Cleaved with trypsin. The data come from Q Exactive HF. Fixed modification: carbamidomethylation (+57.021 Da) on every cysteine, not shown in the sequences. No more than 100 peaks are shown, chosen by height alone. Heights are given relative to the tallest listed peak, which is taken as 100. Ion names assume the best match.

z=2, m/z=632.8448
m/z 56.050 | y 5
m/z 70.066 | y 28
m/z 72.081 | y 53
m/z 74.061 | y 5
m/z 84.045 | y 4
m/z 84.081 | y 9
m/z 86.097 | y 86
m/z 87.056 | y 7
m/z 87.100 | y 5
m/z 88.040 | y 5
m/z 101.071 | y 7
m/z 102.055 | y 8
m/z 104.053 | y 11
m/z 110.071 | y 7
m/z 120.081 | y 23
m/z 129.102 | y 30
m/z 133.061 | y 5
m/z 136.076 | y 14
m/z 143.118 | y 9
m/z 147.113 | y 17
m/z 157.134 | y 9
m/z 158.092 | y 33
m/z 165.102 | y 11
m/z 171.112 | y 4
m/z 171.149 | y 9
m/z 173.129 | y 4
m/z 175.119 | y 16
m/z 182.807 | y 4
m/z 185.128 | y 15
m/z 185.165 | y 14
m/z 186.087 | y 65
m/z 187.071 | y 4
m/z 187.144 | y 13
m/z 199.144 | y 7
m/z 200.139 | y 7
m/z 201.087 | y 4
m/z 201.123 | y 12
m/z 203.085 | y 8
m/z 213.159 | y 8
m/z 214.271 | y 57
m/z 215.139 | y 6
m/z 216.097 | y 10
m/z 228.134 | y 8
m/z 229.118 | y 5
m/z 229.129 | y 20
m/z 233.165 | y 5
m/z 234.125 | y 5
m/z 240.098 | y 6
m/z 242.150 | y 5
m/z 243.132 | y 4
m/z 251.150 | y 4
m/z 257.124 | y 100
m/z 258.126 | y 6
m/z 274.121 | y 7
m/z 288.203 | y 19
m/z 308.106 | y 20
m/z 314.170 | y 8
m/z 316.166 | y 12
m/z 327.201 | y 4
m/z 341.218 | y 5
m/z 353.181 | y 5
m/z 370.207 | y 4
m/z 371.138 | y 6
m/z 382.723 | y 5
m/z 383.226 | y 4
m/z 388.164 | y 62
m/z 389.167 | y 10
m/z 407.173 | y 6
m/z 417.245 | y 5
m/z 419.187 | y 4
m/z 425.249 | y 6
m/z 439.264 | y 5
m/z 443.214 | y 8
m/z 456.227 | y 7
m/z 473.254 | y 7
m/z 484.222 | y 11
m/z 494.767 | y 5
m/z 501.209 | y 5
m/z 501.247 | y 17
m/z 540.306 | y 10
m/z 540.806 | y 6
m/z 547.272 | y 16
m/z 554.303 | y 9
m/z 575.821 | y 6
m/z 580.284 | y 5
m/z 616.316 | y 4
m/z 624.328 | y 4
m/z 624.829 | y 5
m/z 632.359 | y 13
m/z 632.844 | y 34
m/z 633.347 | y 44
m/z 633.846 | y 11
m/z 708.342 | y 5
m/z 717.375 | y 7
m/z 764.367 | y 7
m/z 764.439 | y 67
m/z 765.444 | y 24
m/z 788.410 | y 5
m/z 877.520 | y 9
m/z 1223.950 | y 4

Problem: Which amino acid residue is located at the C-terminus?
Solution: The residue is arginine (R).

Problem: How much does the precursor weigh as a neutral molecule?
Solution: The m/z less the proton mass (1.00728), all multiplied by 2, is 1263.675 Da.

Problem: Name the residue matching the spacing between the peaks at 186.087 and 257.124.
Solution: The two peaks differ by 71.037; this matches alanine (A), residue mass 71.037.

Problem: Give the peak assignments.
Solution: y1 +R = 175.119, y2 +L = 288.203, y3 +E = 417.245, y4 +H = 554.303, y6 +PL = 764.439, y6 2+ = 382.723, y7 +L = 877.520, y7 2+ = 439.264, y9 2+ +AM = 540.306, y10 2+ +A = 575.821, b2 +NA = 186.087, b3 +A = 257.124, b4 +M = 388.164, b5 +L = 501.247, b3-NH3 = 240.098, b4-NH3 = 371.138, b5-NH3 = 484.222, b6-H2O = 580.284, a1 = 87.056, a2 = 158.092, a3 = 229.129, a5 = 473.254, parent-NH3 2+ = 624.328, parent 2+ = 632.844, internal-AM = 203.085, internal-EL-CO = 215.139, internal-EL = 243.132, internal-LH = 251.150, internal-AAM = 274.121, internal-AML = 316.166, immonium P = 70.066, immonium E-H2O = 84.045, immonium L/I = 86.097, immonium E = 102.055, immonium M = 104.053, immonium H = 110.071, immonium L/I isotope = 87.100, b3 isotope = 258.126, y6 2+ isotope = 383.226, b4 isotope = 389.167, y9 2+ isotope = 540.806, parent-NH3 2+ isotope = 624.829, parent 2+ isotope = 633.347, parent 2+ 2nd isotope = 633.846, y6 isotope = 765.444

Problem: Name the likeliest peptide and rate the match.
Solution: NAAMLPLHELR (prob. 0.99)

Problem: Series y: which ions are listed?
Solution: y1, y2, y3, y4, y6, y7, y9 and y10.

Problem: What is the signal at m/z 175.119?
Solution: m/z 175.119 corresponds to y1, i.e. the last residue (R), charge 1+.

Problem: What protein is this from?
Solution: Alpha-1,3-mannosyltransferase (CNAG_00721, J9VHJ1), residues 249 to 259.